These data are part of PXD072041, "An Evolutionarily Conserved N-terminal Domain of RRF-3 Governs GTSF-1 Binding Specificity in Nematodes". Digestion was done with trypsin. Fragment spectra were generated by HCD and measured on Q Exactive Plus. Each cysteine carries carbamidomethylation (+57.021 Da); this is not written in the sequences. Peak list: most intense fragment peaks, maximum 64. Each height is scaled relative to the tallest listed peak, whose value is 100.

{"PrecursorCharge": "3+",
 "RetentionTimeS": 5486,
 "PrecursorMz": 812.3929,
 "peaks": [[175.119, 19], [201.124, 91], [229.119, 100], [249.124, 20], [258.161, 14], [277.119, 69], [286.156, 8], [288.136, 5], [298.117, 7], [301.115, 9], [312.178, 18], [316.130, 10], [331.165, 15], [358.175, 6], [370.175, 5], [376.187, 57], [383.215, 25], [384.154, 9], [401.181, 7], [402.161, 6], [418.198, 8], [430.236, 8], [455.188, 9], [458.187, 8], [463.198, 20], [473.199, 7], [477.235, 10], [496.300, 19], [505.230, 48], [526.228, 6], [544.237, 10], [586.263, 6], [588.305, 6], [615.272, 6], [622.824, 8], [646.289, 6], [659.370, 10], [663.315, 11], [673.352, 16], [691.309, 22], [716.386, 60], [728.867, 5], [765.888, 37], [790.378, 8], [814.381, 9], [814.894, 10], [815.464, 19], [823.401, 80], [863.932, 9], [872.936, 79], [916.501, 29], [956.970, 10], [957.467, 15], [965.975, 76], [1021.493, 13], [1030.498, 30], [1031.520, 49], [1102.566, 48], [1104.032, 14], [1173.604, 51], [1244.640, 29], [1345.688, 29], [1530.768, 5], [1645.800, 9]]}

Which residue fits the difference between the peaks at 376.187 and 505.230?
Measured gap 129.043 versus residue mass 129.043: a match to glutamate (E).

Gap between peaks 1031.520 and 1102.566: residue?
The separation is 71.046, consistent with alanine (A) at residue mass 71.037.

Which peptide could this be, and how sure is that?
DLFEWVDGQTAAADTVGYLAHR
Reliability: almost certain

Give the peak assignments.
175.119: y1 +R
312.178: y2 +H
383.215: y3 +A
496.300: y4 +L
716.386: y6 +GY
916.501: y8 +TV
1031.520: y9 +D
1102.566: y10 +A
1173.604: y11 +A
1244.640: y12 +A
622.824: y12^2+
1345.688: y13 +T
673.352: y13^2+
1530.768: y15 +GQ
765.888: y15^2+
1645.800: y16 +D
823.401: y16^2+
872.936: y17^2+ +V
965.975: y18^2+ +W
1030.498: y19^2+ +E
1104.032: y20^2+ +F
229.119: b2 +DL
376.187: b3 +F
505.230: b4 +E
691.309: b5 +W
790.378: b6 +V
728.867: y14-NH3^2+
814.894: y16-NH3^2+
863.932: y17-H2O^2+
956.970: y18-H2O^2+
957.467: y18-NH3^2+
1021.493: y19-H2O^2+
358.175: b3-H2O
201.124: a2
477.235: a4
663.315: a5
249.124: int(FE-CO)
258.161: int(WV-CO)
277.119: int(FE)
286.156: int(WV)
288.136: int(EW-CO)
298.117: int(EW-H2O)
301.115: int(DGQ)
316.130: int(EW)
401.181: int(WVD)
402.161: int(DGQT)
463.198: int(FEW)

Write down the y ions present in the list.
y1, y2, y3, y4, y6, y8, y9, y10, y11, y12, y13, y15, y16, y17, y18, y19 and y20.

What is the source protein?
Uncharacterized protein (WBGene00113968, A0A2A6BKQ8, Pristionchus pacificus), residues 146 to 167.

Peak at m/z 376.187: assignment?
The ion observed at m/z 376.187 is b3. It represents the first 3 residues (DLF), charge 1+.